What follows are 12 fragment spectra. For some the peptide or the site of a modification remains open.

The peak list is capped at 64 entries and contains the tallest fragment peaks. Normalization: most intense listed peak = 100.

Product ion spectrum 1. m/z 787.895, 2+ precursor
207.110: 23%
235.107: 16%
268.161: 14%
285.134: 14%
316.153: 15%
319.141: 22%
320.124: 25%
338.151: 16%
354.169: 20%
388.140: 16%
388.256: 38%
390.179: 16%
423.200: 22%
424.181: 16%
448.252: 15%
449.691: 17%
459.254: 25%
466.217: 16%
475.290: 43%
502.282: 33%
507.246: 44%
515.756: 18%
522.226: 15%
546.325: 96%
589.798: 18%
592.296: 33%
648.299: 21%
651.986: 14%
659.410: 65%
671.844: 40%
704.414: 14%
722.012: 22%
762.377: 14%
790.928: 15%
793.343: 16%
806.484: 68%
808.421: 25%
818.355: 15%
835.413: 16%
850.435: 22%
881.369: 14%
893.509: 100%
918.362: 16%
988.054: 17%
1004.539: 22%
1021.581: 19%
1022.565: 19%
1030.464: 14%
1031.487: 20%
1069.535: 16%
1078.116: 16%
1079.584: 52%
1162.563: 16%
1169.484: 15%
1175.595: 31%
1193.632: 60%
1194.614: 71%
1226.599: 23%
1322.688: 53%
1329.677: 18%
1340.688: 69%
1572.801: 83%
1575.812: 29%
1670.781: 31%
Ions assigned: 388.256 y(3) +IQK; 475.290 y(4) +S; 546.325 y(5) +A; 659.410 y(6) +I; 806.484 y(7) +F; 893.509 y(8) +S; 1022.565 y(9) +Q(+0.98); 1079.584 y(10) +G; 1193.632 y(11) +N; 1340.688 y(12) +F; 235.107 b(2) +AY; 1004.539 y(9)-H2O; 1175.595 y(11)-H2O; 1322.688 y(12)-H2O; 207.110 a(2); 319.141 internal-FNG
Call: AYFNGQ(+0.98)SFIASIQK (confidence 0.50); alternatively AYFN(+0.98)GQSFIASIQK (confidence 0.45)

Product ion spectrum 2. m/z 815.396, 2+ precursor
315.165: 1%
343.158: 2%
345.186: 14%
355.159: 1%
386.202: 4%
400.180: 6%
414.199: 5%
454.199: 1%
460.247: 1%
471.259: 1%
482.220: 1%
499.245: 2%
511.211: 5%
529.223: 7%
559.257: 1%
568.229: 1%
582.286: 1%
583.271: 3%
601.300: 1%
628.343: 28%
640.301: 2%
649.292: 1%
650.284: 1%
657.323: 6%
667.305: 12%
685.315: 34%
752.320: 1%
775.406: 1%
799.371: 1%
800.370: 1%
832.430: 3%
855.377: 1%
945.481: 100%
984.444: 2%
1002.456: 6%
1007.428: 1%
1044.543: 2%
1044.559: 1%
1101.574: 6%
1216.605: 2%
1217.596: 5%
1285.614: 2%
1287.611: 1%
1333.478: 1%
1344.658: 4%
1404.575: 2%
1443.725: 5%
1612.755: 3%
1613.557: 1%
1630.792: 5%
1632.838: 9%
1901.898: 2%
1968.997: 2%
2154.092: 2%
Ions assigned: 345.186 y(3) +P(+15.99)GR; 628.343 y(6) +P(+15.99)GL; 775.406 y(7) +F; 832.430 y(8) +G; 945.481 y(9) +P(+15.99); 1044.543 y(10) +V; 1101.574 y(11) +G; 1216.605 y(12) +D; 1287.611 y(13) +A; 1344.658 y(14) +G; 1443.725 y(15) +V; 343.158 b(4); 414.199 b(5) +A; 529.223 b(6) +D; 685.315 b(8) +GV; 855.377 b(10) +P(+15.99)G; 1002.456 b(11) +F; 1285.614 b(14) +P(+15.99)GL; 511.211 b(6)-H2O; 568.229 b(7)-H2O; 667.305 b(8)-H2O; 984.444 b(11)-H2O; 315.165 a(4); 386.202 a(5); 657.323 a(8); 601.300 internal-P(+15.99)GFP(+15.99)GL
Call: GEVGADGVP(+15.99)GFP(+15.99)GLP(+15.99)GR (confidence 0.75)

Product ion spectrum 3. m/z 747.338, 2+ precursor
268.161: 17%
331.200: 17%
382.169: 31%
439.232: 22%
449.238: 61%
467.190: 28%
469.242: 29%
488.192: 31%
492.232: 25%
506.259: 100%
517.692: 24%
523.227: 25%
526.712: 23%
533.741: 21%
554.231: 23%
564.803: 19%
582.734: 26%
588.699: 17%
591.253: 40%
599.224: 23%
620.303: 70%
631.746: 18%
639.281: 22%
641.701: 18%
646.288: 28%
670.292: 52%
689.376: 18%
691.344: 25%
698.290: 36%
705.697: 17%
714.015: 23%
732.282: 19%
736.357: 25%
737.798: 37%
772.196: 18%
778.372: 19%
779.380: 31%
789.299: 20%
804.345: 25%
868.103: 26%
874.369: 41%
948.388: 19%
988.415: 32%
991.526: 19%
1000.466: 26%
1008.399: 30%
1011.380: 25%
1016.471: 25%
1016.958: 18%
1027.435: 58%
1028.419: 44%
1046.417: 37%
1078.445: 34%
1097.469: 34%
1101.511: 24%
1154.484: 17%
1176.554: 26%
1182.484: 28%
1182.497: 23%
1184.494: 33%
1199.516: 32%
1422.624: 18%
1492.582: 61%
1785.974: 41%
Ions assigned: 449.238 y(4); 506.259 y(5) +G; 620.303 y(6) +N; 691.344 y(7) +A; 778.372 y(8) +S; 469.242 b(5); 874.369 b(9); 988.415 b(10) +N; 1199.516 b(13) +GPG; 1008.399 y(10)-NH3; 698.290 b(7)-H2O; 1027.435 b(11)-H2O; 1028.419 b(11)-NH3; 1182.484 b(13)-NH3
Call: SLGPNSC(+57.02)SANGPGLY (confidence 0.99)
Elemental formula: C62H96N18O23S
Cleavage: one end was not made by the enzyme
Order taken from the database: S1-N5, S6-C7, P12-G13, L14-Y15

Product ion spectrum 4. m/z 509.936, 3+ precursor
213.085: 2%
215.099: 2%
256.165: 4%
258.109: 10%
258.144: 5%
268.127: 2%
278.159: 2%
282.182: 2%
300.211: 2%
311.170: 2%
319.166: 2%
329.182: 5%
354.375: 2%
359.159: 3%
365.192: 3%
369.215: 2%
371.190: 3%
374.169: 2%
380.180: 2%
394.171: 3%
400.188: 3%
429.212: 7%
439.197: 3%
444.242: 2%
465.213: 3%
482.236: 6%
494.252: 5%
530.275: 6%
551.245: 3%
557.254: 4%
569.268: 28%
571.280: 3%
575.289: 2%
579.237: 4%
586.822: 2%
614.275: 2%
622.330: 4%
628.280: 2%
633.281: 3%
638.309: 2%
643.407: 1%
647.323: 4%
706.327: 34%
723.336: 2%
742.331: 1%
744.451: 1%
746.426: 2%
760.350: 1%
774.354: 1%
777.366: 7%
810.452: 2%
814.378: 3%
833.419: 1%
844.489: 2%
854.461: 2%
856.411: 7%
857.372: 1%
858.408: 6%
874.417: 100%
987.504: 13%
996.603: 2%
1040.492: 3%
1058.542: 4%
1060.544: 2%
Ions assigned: 319.166 y(3) +SGR; 482.236 y(4) +Y; 569.268 y(5) +S; 706.327 y(6) +H; 777.366 y(7) +A; 874.417 y(8) +P; 987.504 y(9) +L; 494.252 y(9) 2+; 1058.542 y(10) +A; 215.099 b(2) +VD; 465.213 y(4)-NH3; 760.350 y(7)-NH3; 380.180 y(7)-H2O 2+; 856.411 y(8)-H2O; 268.127 b(3)-H2O; 258.144 a(3); 256.165 internal-AAL; 258.109 internal-DAA; 282.182 internal-ALP; 371.190 internal-DAAL
Call: VDAALALPAHSYSGR (confidence 0.99)
Elemental formula: C67H106N20O21
Cleavage: one end was not made by the enzyme
Order taken from the database: V1-D2, A3-L5, S13-R15

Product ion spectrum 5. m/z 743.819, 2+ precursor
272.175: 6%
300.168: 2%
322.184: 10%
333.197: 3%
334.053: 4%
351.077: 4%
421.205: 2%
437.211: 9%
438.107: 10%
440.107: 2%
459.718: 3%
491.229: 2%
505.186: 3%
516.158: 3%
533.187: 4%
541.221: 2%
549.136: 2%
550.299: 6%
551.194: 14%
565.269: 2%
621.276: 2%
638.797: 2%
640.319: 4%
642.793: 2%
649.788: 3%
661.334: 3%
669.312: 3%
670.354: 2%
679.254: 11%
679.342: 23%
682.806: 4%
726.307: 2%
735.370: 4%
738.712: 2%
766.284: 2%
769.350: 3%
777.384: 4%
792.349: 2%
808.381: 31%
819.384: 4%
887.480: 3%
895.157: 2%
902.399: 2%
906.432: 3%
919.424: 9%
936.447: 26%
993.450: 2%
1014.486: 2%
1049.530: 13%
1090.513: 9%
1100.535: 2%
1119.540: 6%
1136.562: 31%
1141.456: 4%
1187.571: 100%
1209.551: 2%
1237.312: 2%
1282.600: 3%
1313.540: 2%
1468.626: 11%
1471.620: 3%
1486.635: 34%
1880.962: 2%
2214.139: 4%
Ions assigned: 322.184 y(2) +FR; 437.211 y(3) +D; 550.299 y(4) +L; 679.342 y(5) +E; 808.381 y(6) +E; 936.447 y(7) +Q; 1049.530 y(8) +L; 1136.562 y(9) +S; 351.077 b(2) +C(+119.00)Q; 438.107 b(3) +S; 551.194 b(4) +L; 679.254 b(5) +Q; 661.334 y(5)-H2O; 919.424 y(7)-NH3; 459.718 y(7)-H2O 2+; 1119.540 y(9)-NH3; 334.053 b(2)-NH3; 533.187 b(4)-H2O; 1486.635 p
Call: C(+119.00)QSLQEELDFR (confidence 0.85)
Elemental formula: C60H95N17O23S2
Order taken from the database: C1-Q2, F10-R11

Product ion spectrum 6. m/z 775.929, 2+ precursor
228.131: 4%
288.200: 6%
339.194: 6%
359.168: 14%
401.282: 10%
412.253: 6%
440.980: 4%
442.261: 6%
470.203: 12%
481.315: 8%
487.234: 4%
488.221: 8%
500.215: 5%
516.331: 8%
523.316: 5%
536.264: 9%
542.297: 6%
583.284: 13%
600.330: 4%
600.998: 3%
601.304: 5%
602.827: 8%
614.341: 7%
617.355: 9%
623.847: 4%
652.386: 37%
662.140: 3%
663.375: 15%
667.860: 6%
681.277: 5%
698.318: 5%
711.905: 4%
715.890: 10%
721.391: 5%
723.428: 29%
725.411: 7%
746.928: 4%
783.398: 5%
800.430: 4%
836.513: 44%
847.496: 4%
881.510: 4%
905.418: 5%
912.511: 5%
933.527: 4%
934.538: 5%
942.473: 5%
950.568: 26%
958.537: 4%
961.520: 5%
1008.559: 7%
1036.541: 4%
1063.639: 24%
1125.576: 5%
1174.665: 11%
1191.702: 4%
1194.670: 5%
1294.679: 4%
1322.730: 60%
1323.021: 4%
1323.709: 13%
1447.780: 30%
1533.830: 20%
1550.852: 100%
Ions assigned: 288.200 y(2) +LR; 401.282 y(3) +I; 652.386 y(5) +HN; 723.428 y(6) +A; 836.513 y(7) +L; 950.568 y(8) +N; 1063.639 y(9) +L; 1191.702 y(10) +Q; 1322.730 y(11) +M; 488.221 b(4); 601.304 b(5) +L; 1036.541 b(9); 933.527 y(8)-NH3; 1174.665 y(10)-NH3; 470.203 b(4)-H2O; 583.284 b(5)-H2O; 698.318 b(6)-NH3; 1550.852 p; 487.234 internal-MQLN
Call: N(+0.98)LMQLNLAHNILR (confidence 0.45); alternatively NLMQ(+0.98)LNLAHNILR (confidence 0.40); alternatively NLMQLNLAHNILR with an M+1 precursor (confidence 0.05)

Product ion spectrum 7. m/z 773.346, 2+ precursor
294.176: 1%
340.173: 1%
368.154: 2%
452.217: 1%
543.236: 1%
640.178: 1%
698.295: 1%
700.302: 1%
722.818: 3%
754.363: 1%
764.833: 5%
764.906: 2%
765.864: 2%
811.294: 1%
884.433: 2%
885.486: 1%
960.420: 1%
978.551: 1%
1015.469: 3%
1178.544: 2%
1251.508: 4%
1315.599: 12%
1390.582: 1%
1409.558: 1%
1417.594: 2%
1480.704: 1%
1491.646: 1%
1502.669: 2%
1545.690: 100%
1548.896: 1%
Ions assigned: 294.176 y(2) +FK; 1015.469 y(8); 1178.544 y(9) +Y; 1315.599 y(10) +H; 722.818 y(11) 2+ +E; 368.154 b(3) +TEH; 811.294 b(6) +YE(+21.98)E; 700.302 b(11) 2+; 764.833 p-NH3 2+; 1545.690 p
Call: TEHYEEQIEAFK plus a sodium ion in place of a proton (+21.982 Da), site not determined (confidence 0.90)

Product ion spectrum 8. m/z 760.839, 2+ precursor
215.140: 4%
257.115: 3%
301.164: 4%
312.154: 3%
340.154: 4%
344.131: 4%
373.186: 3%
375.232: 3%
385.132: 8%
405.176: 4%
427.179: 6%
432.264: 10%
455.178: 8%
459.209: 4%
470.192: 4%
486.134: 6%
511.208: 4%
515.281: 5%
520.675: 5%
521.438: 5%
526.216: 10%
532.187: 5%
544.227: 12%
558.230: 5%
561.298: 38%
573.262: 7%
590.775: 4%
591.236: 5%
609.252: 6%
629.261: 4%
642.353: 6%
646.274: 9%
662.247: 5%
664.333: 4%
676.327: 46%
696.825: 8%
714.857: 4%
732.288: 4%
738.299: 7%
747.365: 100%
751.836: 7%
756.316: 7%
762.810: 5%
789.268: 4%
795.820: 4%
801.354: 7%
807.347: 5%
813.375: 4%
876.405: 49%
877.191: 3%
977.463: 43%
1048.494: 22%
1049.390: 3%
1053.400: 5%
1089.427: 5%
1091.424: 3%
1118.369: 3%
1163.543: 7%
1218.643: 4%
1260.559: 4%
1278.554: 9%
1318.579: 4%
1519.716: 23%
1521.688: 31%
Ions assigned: 375.232 y(3) +LSR; 432.264 y(4) +G; 561.298 y(5) +E; 676.327 y(6) +N(+0.98); 747.365 y(7) +A; 876.405 y(8) +E; 977.463 y(9) +T; 1048.494 y(10) +A; 1278.554 y(12) +DD; 544.227 b(5); 1089.427 b(10); 573.262 y(11)-H2O 2+; 340.154 b(3)-H2O; 455.178 b(4)-H2O; 526.216 b(5)-H2O; 756.316 b(7)-H2O; 215.140 a(2); 751.836 p-H2O 2+
Call: ELDDATEAN(+0.98)EGLSR (confidence 0.99)
Elemental formula: C60H97N17O29
Order taken from the database: E1-L2, L12-R14

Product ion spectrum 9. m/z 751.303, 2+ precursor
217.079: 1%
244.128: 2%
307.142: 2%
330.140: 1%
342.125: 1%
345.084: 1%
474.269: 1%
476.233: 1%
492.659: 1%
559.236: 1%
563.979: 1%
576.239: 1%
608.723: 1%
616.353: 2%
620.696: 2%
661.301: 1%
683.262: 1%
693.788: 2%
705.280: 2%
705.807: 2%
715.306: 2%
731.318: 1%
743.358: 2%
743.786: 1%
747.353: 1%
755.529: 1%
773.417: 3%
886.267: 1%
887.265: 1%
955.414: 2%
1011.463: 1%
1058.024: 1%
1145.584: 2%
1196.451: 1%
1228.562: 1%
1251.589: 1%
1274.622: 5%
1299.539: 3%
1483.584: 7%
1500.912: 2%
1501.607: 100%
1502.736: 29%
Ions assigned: 307.142 y(2) +C(+57.02)K; 616.353 y(5) +PLV; 1011.463 y(10); 1299.539 y(12) +C(+57.02)Q; 693.788 y(13) 2+ +S; 886.267 b(9); 345.084 b(3)-H2O; 1501.607 p; 887.265 b(9) isotope
Call: DSC(+57.02)QGDSGGPLVC(+57.02)K plus a sodium ion in place of a proton (+21.982 Da), site not determined (confidence 0.40)

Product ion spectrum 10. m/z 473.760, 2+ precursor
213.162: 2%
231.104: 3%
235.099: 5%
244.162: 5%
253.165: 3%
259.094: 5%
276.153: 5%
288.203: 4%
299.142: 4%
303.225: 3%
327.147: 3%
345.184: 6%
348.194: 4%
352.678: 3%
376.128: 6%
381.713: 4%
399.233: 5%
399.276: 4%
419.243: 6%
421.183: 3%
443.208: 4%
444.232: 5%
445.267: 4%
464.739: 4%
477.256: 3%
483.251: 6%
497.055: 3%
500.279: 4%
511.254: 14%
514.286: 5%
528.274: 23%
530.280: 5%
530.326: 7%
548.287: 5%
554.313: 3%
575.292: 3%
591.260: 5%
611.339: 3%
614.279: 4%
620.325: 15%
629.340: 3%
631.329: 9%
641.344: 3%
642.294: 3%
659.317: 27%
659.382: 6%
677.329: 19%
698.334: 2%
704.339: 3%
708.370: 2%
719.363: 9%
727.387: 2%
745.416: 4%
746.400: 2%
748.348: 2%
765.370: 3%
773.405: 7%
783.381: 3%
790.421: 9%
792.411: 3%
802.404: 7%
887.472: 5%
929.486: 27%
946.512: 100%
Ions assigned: 288.203 y(2) +LR; 419.243 y(3) +M; 548.287 y(4) +E; 677.329 y(5) +E; 790.421 y(6) +L; 399.233 b(3) +RLE; 528.274 b(4) +E; 659.317 b(5) +M; 530.280 y(4)-H2O; 253.165 b(2)-NH3; 511.254 b(4)-NH3; 642.294 b(5)-NH3; 500.279 a(4); 946.512 p
Call: RLEEMLR (confidence 0.99)
Elemental formula: C39H71N13O12S
Order taken from the database: L6-R7

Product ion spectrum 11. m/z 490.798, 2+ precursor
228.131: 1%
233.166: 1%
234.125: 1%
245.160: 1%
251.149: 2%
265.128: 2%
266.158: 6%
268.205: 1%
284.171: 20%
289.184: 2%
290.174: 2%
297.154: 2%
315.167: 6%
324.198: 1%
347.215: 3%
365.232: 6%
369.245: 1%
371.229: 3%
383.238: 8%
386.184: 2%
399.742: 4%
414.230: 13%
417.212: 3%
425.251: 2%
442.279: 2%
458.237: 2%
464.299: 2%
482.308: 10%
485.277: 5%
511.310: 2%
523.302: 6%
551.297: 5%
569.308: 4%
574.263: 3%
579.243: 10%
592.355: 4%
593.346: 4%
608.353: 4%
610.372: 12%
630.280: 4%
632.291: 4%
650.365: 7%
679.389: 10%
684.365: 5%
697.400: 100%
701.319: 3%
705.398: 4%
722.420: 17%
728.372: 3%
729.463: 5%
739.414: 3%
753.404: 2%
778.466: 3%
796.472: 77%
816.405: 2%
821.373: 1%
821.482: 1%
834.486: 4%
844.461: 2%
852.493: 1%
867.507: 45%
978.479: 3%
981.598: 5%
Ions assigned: 284.171 y(2) +HK; 383.238 y(3) +V; 482.308 y(4) +V; 610.372 y(5) +Q; 697.400 y(6) +S; 796.472 y(7) +V; 867.507 y(8) +A; 371.229 b(4); 834.486 b(8); 365.232 y(3)-H2O; 464.299 y(4)-H2O; 593.346 y(5)-NH3; 679.389 y(6)-H2O; 778.466 y(7)-H2O; 425.251 y(8)-H2O 2+; 297.154 internal-VSQ-H2O; 315.167 internal-VSQ
Call: LAVSQVVHK (confidence 0.99)
Elemental formula: C44H77N13O12
Cleavage: one end was not made by the enzyme
Order taken from the database: none

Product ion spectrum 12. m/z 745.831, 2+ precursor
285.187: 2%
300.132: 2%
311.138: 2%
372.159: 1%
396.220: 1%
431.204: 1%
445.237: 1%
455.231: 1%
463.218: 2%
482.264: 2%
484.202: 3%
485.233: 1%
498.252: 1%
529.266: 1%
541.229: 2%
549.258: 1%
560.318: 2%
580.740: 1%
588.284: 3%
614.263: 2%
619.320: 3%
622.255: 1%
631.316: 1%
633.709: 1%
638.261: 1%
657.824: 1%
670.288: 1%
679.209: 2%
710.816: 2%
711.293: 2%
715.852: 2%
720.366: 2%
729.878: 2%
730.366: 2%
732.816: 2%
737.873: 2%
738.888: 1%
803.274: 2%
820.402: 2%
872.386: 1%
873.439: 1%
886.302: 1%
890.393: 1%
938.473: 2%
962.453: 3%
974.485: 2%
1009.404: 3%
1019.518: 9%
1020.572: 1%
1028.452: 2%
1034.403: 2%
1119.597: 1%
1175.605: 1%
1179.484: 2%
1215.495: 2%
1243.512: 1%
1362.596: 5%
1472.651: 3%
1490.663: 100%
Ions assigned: 482.264 y(4); 890.393 y(8); 1362.596 y(12); 872.386 b(9); 1009.404 b(10) +D(+21.98); 1243.512 b(12) +AY; 580.740 y(10)-H2O 2+; 670.288 b(7)-H2O; 1490.663 p
Call: AGALQC(+57.02)SPSDAYTK + a sodium ion in place of a proton (+21.982 Da) (site open) (confidence 0.40)

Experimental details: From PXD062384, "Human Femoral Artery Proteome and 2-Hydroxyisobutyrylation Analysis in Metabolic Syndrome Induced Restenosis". Derived from Homo sapiens. The study examines how metabolic syndrome relates to restenosis after stenting in peripheral arterial disease, profiling the proteome and lysine 2-hydroxyisobutyrylation (Khib) in human femoral artery tissue. Whole-proteome and Khib-modified peptide analyses were performed on restenotic vessels from patients with and without metabolic syndrome. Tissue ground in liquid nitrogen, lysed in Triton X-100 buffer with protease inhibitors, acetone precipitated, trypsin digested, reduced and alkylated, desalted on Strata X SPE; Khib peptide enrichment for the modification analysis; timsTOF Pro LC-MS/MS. The proteins underwent trypsin digestion. MS used: timsTOF Pro. Note that fragments of known charge are reported as if singly charged.